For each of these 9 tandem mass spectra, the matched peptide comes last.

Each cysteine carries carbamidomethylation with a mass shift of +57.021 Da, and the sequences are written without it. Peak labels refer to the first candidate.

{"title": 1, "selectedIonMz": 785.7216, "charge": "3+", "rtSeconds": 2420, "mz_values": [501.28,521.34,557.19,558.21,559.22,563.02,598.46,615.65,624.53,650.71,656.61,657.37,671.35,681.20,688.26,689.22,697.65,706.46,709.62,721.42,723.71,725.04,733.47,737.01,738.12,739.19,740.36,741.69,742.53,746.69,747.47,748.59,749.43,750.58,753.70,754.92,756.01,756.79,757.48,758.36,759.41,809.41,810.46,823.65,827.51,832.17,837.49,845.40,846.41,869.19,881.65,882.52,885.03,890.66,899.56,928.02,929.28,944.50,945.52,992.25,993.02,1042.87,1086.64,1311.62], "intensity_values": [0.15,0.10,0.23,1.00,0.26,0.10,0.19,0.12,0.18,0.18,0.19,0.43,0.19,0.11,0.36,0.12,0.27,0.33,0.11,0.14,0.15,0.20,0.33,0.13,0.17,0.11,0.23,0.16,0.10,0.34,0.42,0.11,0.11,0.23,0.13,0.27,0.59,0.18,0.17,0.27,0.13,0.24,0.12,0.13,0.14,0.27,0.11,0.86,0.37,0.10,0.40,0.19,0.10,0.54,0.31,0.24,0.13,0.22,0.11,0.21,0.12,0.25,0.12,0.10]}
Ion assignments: 501.28 = y(4); 558.21 = y(5) +G; 657.37 = y(6) +V; 758.36 = y(7) +T; 845.40 = y(8) +S; 944.50 = y(9) +V; 837.49 = b(8); 706.46 = b(14)(2+); 756.01 = b(15)(2+) +V; 899.56 = b(18)(2+) +STV; 928.02 = b(19)(2+) +G; 992.25 = b(20)(2+) +Q; 740.36 = y(7)-H2O; 890.66 = b(18)-H2O(2+); 809.41 = a(8); 559.22 = y(5)+i; 759.41 = y(7)+i; 846.41 = y(8)+i; 945.52 = y(9)+i
Top hit: K[Label:13C(6)15N(2)]GALETDNSNSSAQVSTVGQTSR[Label:13C(6)15N(4)]
ID confidence: confident, 99%
Modifications: a heavy SILAC label on K1 and a heavy SILAC label on R23 | Explained intensity: 45% | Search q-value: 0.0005 | Protein: Trinucleotide repeat-containing gene 6B protein (TNRC6B, Q9UPQ9)

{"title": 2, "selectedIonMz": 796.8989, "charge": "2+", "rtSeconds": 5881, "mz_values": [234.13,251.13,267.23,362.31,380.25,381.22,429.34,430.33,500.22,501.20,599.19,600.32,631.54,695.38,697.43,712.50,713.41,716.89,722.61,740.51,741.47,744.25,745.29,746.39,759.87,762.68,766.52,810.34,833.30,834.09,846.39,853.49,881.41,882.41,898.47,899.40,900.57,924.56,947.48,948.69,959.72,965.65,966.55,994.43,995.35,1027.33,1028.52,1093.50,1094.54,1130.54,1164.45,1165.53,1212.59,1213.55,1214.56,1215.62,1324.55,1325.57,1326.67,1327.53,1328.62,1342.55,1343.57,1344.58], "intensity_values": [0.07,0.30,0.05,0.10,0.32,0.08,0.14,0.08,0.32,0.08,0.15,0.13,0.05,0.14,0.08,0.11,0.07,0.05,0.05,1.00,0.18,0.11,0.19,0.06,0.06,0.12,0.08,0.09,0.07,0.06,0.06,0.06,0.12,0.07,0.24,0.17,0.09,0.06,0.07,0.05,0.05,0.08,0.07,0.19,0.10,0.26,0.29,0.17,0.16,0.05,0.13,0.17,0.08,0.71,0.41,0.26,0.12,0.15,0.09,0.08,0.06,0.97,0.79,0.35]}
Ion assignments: 429.34 = y(3) +YDK[Label:2H(4)]; 500.22 = y(4) +A; 599.19 = y(5) +V; 712.50 = y(6) +L; 898.47 = y(8) +DA; 1213.55 = y(10) +WE; 1342.55 = y(11) +E; 740.51 = y(12)(2+) +H; 251.13 = b(2) +LH; 380.25 = b(3) +E; 810.34 = b(6) +WED; 994.43 = b(8) +AL; 1093.50 = b(9) +V; 1164.45 = b(10) +A; 766.52 = y(7)-NH3; 1324.55 = y(11)-H2O; 1325.57 = y(11)-NH3; 234.13 = b(2)-NH3; 695.38 = b(5) or y(6)-NH3; 881.41 = b(7) or y(8)-NH3; 381.22 = b(3)+i; 501.20 = y(4)+i; 713.41 = y(6)+i; 899.40 = y(8)+i; 995.35 = b(8)+i; 1214.56 = y(10)+i; 1326.67 = y(11)-NH3+i; 1343.57 = y(11)+i
Top hit: LHEWEDALVAYDK[Label:2H(4)]
ID confidence: confident, 99%
Modifications: a SILAC label on K13 | Explained intensity: 65% | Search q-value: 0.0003 | Protein: Serine/threonine-protein kinase mTOR (MTOR, P42345)

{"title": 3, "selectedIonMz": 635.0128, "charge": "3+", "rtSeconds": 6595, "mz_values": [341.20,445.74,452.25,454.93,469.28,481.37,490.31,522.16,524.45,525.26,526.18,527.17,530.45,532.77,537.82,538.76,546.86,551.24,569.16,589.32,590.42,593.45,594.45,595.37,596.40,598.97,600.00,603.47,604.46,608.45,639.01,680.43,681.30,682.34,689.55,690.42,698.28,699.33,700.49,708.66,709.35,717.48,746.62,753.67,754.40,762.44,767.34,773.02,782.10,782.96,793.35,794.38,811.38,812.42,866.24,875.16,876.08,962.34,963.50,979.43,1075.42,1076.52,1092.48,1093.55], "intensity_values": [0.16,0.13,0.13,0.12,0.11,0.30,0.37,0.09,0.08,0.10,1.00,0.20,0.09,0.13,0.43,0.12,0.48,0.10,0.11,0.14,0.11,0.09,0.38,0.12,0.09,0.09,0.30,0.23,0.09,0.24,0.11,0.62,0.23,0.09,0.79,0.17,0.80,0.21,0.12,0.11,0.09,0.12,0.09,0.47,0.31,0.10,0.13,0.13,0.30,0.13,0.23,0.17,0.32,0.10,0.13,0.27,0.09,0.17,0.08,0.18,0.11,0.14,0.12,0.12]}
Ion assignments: 341.20 = y(2) +WK[Label:13C(6)15N(2)]; 469.28 = y(3) +Q; 526.18 = y(4) +G; 698.28 = y(6) +AT; 811.38 = y(7) +L; 551.24 = b(5); 454.93 = b(8)(2+) +VEE; 979.43 = b(9) +A; 490.31 = b(9)(2+); 1092.48 = b(10) +L; 546.86 = b(10)(2+); 603.47 = b(11)(2+) +L; 639.01 = b(12)(2+) +A; 689.55 = b(13)(2+) +T; 782.10 = b(15)(2+) +GQ; 875.16 = b(16)(2+) +W; 793.35 = y(7)-H2O; 537.82 = b(10)-H2O(2+); 594.45 = b(11)-H2O(2+); 527.17 = y(4)+i; 699.33 = y(6)+i; 812.42 = y(7)+i
Top hit: QHVVSVEEALLATGQWK[Label:13C(6)15N(2)]
ID confidence: confident, 99%
Modifications: a heavy SILAC label on K17 | Explained intensity: 52% | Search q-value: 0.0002 | Protein: Thrombospondin-1 (THBS1, P07996)

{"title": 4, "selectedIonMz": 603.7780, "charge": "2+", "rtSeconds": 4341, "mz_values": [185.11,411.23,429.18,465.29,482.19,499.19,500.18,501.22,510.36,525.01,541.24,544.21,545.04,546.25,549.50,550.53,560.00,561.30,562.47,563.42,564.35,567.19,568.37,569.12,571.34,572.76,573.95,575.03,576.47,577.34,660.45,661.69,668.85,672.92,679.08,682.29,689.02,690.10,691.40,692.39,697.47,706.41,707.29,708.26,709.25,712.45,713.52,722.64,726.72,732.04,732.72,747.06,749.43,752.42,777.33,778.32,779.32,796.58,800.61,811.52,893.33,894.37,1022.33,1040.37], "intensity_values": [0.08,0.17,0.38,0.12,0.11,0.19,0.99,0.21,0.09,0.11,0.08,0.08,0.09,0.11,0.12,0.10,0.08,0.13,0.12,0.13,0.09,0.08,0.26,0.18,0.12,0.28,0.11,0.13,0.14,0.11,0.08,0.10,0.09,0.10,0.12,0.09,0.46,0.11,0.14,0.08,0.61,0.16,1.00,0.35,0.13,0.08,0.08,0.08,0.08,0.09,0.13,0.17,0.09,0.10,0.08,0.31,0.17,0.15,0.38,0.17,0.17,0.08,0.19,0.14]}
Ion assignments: 185.11 = y(1) +R[Label:13C(6)15N(4)]; 500.18 = y(3) +WE; 778.32 = y(5) +YD; 1040.37 = y(7) +FD; 429.18 = b(3) +R[Label:13C(6)15N(4)]FD; 707.29 = b(5) +YD; 1022.33 = b(7) +WE; 482.19 = y(3)-H2O; 411.23 = b(3)-H2O; 893.33 = y(6) or b(6); 501.22 = y(3)+i; 708.26 = b(5)+i; 779.32 = y(5)+i
Top hit: R[Label:13C(6)15N(4)]FDYDWER[Label:13C(6)15N(4)]
ID confidence: confident, 98%
Modifications: a heavy SILAC label on R1 and a heavy SILAC label on R8 | Explained intensity: 38% | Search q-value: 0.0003

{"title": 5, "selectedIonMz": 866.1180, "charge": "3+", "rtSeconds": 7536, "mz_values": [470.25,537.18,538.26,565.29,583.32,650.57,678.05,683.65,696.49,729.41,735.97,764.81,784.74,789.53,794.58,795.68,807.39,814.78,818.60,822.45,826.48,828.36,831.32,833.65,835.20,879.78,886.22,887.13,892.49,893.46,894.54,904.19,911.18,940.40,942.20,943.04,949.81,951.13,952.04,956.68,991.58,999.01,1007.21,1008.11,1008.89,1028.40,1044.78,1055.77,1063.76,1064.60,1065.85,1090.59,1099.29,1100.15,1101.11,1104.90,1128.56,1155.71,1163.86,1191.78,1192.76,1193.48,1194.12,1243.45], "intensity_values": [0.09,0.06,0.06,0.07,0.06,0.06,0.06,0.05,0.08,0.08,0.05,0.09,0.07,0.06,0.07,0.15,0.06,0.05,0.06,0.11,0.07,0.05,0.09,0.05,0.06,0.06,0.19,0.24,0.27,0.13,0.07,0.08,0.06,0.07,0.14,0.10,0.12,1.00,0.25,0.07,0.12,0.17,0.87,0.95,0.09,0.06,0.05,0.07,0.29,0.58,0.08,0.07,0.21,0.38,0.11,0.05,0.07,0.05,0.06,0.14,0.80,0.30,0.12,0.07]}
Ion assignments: 729.41 = y(6); 892.49 = y(7) +Y; 991.58 = y(8) +V; 1128.56 = y(9) +H; 1243.45 = y(10) +D; 951.13 = y(16)(2+); 1007.21 = y(17)(2+) +L; 1192.76 = y(21)(2+); 795.68 = y(21)(3+); 470.25 = b(5); 583.32 = b(6) +L; 696.49 = b(7) +L; 807.39 = b(8)-H2O; 893.46 = y(7)+i
Top hit: LVGEALLESNTIIDHVYCSPSLR[Label:13C(6)15N(4)]
ID confidence: confident, 99%
Modifications: a heavy SILAC label on R23 | Explained intensity: 37% | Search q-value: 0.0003 | Protein: Ubiquitin-associated and SH3 domain-containing protein B (UBASH3B, Q8TF42)

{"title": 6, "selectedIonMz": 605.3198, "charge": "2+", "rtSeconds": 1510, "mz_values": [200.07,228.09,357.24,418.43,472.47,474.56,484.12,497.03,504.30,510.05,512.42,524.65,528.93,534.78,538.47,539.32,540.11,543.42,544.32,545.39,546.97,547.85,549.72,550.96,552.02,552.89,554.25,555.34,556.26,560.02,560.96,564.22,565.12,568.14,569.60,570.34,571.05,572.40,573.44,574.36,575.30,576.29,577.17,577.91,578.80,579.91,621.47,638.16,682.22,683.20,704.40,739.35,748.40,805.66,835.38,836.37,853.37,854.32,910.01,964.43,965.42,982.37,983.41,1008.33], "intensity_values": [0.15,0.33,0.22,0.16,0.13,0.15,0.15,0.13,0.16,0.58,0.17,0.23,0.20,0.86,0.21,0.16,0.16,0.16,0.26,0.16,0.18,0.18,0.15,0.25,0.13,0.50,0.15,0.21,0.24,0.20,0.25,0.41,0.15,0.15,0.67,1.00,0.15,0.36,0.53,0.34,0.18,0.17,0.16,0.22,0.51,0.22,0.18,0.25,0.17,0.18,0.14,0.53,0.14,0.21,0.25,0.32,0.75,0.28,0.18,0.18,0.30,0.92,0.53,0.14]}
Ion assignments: 510.05 = y(4); 638.16 = y(5) +Q; 739.35 = y(6) +T; 853.37 = y(7) +N; 982.37 = y(8) +E; 228.09 = b(2) +NL; 357.24 = b(3) +E; 572.40 = b(5) +NT; 835.38 = y(7)-H2O; 964.43 = y(8)-H2O; 554.25 = b(5)-H2O; 682.22 = b(6)-H2O; 683.20 = b(6)-NH3; 200.07 = a(2); 854.32 = y(7)+i; 983.41 = y(8)+i
Top hit: NLENTQNQIK[Label:13C(6)15N(2)]
ID confidence: confident, 99%
Modifications: a heavy SILAC label on K10 | Explained intensity: 32% | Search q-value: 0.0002 | Protein: Uveal autoantigen with coiled-coil domains and ankyrin repeats (UACA, Q9BZF9)

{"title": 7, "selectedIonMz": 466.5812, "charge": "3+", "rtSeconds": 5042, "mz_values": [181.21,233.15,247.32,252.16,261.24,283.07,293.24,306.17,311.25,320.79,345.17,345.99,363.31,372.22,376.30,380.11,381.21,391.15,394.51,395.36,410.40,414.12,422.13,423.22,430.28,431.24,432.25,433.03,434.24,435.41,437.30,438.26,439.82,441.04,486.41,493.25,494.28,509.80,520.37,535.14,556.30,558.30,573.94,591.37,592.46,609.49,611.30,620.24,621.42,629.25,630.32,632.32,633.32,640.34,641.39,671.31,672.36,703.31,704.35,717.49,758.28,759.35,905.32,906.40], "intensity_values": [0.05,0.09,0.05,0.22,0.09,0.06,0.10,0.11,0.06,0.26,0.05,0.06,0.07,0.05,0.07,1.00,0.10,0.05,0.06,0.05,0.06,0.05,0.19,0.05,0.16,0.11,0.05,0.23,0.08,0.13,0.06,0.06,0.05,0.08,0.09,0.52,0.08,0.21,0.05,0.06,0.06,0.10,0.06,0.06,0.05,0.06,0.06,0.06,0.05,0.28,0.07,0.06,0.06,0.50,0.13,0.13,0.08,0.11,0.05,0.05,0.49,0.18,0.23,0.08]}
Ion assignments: 181.21 = y(1) +R[Label:13C(6)]; 252.16 = y(2) +A; 380.11 = y(3) +Q; 493.25 = y(4) +L; 640.34 = y(5) +F; 320.79 = y(5)(2+); 629.25 = b(5); 758.28 = b(6) +E; 905.32 = b(7) +F; 509.80 = b(8)(2+) +L; 306.17 = b(5)-H2O(2+); 381.21 = y(3)+i; 494.28 = y(4)+i; 630.32 = b(5)+i; 641.39 = y(5)+i; 759.35 = b(6)+i; 906.40 = b(7)+i
Top hit: HNLTYEFLQAR[Label:13C(6)]
ID confidence: confident, 99%
Modifications: a heavy SILAC label on R11 | Explained intensity: 56% | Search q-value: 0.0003 | Protein: H(+)/Cl(-) exchange transporter 6 (CLCN6, P51797)

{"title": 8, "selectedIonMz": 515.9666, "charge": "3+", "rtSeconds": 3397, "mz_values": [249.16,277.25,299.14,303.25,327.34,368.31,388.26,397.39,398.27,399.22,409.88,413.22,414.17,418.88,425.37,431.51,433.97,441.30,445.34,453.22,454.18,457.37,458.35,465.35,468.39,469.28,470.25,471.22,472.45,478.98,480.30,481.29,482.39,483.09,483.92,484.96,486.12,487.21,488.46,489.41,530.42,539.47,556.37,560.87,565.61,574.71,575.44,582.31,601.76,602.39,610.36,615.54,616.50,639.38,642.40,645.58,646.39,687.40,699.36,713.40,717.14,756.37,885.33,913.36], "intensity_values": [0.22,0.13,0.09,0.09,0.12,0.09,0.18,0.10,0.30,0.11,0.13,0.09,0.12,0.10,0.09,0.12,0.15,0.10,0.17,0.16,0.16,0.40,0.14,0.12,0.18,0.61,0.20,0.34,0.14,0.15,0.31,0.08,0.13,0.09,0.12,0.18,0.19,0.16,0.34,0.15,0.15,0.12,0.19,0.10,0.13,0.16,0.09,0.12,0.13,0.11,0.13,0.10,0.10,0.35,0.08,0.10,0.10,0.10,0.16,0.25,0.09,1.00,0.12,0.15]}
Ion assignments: 327.34 = y(3) +AAR[Label:13C(6)15N(4)]; 398.27 = y(4) +A; 469.28 = y(5) +A; 582.31 = y(6) +I; 639.38 = y(7) +G; 465.35 = b(5); 368.31 = b(8)(2+) +AAQ; 418.88 = b(9)(2+) +T; 483.09 = b(11)(2+) +AG; 539.47 = b(12)(2+) +I; 610.36 = b(14)(2+) +AA; 399.22 = y(4)+i
Top hit: K[Label:13C(6)15N(2)]GTGIAAQTAGIAAAAR[Label:13C(6)15N(4)]
ID confidence: confident, 99%
Modifications: a heavy SILAC label on K1 and a heavy SILAC label on R17 | Explained intensity: 21% | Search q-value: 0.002 | Protein: Small ribosomal subunit protein uS11m (MRPS11, P82912)

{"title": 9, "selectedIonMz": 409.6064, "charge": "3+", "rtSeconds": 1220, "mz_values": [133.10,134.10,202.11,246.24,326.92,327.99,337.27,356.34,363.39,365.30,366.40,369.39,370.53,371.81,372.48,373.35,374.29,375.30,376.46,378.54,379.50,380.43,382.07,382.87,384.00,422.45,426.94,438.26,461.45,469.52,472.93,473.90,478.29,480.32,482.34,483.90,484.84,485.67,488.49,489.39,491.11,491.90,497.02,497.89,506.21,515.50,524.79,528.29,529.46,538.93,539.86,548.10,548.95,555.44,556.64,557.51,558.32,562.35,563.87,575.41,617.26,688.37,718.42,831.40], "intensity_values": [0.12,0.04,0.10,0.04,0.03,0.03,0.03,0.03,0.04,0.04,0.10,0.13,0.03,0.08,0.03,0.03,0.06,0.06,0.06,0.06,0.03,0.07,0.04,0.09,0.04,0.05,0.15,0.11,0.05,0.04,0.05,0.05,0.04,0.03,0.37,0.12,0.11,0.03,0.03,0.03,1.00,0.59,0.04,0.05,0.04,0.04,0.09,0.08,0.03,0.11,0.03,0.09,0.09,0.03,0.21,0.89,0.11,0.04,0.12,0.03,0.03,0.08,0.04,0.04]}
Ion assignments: 365.30 = y(3) +TIK[Label:2H(4)]; 478.29 = y(4) +I; 575.41 = y(5) +P; 369.39 = y(6)(2+) +R[Label:13C(6)]; 426.94 = y(7)(2+) +D; 491.11 = y(8)(2+) +E; 557.51 = y(9)(2+) +K[Label:2H(4)]; 482.34 = b(8)(2+); 538.93 = b(9)(2+) +I; 133.10 = y(1)-H2O or y(2)(2+)
Top hit: IK[Label:2H(4)]EDR[Label:13C(6)]PITIK[Label:2H(4)]
ID confidence: confident, 99%
Modifications: a SILAC label on K2, a heavy SILAC label on R5 and a SILAC label on K10 | Explained intensity: 44% | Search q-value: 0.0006 | Protein: Vacuolar protein sorting-associated protein 28 homolog (VPS28, Q9UK41)

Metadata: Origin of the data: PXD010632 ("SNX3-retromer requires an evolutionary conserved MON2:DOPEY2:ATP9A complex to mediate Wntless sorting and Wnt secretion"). Organism(s): Homo sapiens. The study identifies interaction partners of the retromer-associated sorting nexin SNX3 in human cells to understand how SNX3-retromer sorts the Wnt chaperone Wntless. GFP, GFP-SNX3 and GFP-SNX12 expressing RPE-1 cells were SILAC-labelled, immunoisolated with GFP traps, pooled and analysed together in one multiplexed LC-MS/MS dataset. Protein cleavage by trypsin. Data were collected with CID fragmentation on LTQ Orbitrap Velos. Fragment m/z values are accurate only to about 0.5.